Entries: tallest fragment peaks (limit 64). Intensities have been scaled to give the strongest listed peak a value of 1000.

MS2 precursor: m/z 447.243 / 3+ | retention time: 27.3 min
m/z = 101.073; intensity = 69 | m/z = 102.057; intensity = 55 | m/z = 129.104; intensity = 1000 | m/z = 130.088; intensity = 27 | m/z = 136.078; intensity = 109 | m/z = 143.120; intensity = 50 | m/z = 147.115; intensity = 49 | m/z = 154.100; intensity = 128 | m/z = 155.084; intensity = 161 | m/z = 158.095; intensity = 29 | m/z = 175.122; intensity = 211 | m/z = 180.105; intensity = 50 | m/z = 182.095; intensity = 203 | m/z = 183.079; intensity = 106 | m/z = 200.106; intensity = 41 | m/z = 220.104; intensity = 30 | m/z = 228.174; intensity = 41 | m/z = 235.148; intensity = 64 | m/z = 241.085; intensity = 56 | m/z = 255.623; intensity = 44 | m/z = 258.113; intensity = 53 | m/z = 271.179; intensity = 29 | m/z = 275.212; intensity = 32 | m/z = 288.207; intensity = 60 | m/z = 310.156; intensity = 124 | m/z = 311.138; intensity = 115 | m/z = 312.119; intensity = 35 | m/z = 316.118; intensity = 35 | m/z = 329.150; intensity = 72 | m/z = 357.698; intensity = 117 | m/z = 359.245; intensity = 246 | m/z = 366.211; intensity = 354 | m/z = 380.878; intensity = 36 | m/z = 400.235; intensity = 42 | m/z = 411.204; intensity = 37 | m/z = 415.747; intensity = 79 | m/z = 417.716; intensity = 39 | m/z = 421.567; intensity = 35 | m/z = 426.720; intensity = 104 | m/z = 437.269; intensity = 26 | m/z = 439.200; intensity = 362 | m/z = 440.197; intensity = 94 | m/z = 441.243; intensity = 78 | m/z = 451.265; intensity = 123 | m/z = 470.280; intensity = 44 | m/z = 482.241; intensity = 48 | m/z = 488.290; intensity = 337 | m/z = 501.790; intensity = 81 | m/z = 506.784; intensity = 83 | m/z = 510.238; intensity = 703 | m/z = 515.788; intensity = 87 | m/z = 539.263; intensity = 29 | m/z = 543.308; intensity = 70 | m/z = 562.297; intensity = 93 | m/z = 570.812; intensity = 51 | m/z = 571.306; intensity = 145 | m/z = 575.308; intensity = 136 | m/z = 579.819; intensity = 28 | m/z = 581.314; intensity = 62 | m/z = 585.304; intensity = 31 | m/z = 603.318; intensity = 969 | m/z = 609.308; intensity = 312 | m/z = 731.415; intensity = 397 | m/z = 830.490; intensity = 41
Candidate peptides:
1. QAQE(-18.01)AVKDEAIR (prob. 90%)
Chemical formula: C56H94N18O20; Calculated monoisotopic mass: 1338.6892 Da; Intensity explained: 68%; Bonds covered: 10 of 11; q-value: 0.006; Neutral mass: 1338.707 Da; Residues whose order the peaks leave open: Q1-A2
Fragment assignments:
| m/z | ion |
|---|---|
| 101.073 | a1 |
| 102.057 | imm E |
| 158.095 | y1-NH3 |
| 175.122 | y1 |
| 182.095 | b2-H2O |
| 183.079 | b2-NH3 |
| 200.106 | b2 |
| 228.174 | internal-VK |
| 271.179 | y2-NH3 |
| 288.207 | y2 |
| 310.156 | b3-H2O |
| 311.138 | b3-NH3 |
| 316.118 | internal-DEA |
| 357.698 | y6-NH3++ |
| 359.245 | y3 |
| 366.211 | y6++ |
| 380.878 | y10+++ |
| 411.204 | a4 |
| 415.747 | y7++ |
| 417.716 | b8-H2O++ |
| 426.720 | b8++ |
| 439.200 | b4 |
| 441.243 | p-H2O+++ |
| 451.265 | y8++ |
| 470.280 | y4-H2O |
| 482.241 | b9-H2O++ |
| 488.290 | y4 |
| 506.784 | y9++ |
| 510.238 | b5 |
| 562.297 | y10-NH3++ |
| 570.812 | y10++ |
| 581.314 | a6 |
| 585.304 | y5-H2O |
| 603.318 | y5 |
| 609.308 | b6 |
| 731.415 | y6 |
| 830.490 | y7 |

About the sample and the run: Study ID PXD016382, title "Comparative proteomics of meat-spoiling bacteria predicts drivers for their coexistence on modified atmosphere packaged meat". The sample: material: bacterial cells; medium: meat simulation medium; time: exponential growth phase. The digesting enzyme was trypsin. The peptide ions were fragmented by HCD; the mass spectrometer was Q Exactive HF-X.